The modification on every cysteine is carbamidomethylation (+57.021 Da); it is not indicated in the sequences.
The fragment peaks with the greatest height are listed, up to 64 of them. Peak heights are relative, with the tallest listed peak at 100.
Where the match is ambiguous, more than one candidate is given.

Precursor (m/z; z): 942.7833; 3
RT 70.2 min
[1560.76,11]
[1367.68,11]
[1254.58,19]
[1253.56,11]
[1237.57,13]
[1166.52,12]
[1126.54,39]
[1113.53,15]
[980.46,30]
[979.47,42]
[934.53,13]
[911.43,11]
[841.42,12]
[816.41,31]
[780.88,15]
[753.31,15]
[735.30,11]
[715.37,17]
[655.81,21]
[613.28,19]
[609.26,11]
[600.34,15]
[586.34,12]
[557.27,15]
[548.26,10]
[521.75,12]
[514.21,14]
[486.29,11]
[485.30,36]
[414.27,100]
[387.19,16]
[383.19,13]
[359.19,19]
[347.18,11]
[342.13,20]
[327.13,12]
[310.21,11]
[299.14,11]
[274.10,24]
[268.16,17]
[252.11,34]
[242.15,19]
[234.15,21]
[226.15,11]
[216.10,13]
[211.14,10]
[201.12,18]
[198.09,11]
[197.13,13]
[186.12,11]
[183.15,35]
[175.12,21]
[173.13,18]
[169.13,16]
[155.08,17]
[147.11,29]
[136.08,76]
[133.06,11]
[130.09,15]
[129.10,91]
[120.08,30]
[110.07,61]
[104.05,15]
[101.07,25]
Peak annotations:
y1 147.11
y4 414.27
y5 485.30
y6 600.34
y7 715.37
y8 816.41
y9 979.47
y10 1126.54
y11 1254.58
y12 1367.68
b2 226.15
b11 841.42
b14++ 521.75
b15 1113.53
b15++ 557.27
y1-H2O 129.10
y1-NH3 130.09
y11-NH3 1237.57
b12-NH3 911.43
b15-H2O++ 548.26
b18-H2O++ 655.81
int. PG 155.08
int. SGA-H2O 198.09
int. SGA 216.10
int. LQ 242.15
int. PGL 268.16
immonium Q 101.07
immonium M 104.05
immonium F 120.08
immonium Y 136.08
Rank 1: KPTSGAGGGGASGGAAGSMLQFYTDDAPGLK
ID confidence: 90%
Molecular formula: C120H188N34O43S
Calculated mass: 2825.3290 Da
Mass error: -0.3 ppm
Bonds covered: 14 of 30
Protein match: Protein transport protein Sec61 subunit beta (At2g45070, P38389)

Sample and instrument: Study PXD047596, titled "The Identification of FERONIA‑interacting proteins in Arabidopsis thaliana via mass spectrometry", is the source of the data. Sampled organism(s): Arabidopsis thaliana. The study aims to identify proteins that interact with the receptor-like kinase FERONIA in Arabidopsis thaliana. Proteins were immunoprecipitated from FER-GFP transgenic plants and compared with a GFP control pull-down by mass spectrometry. The protein sample was treated with trypsin for digestion. Spectra from Q Exactive HF-X, fragmentation method HCD.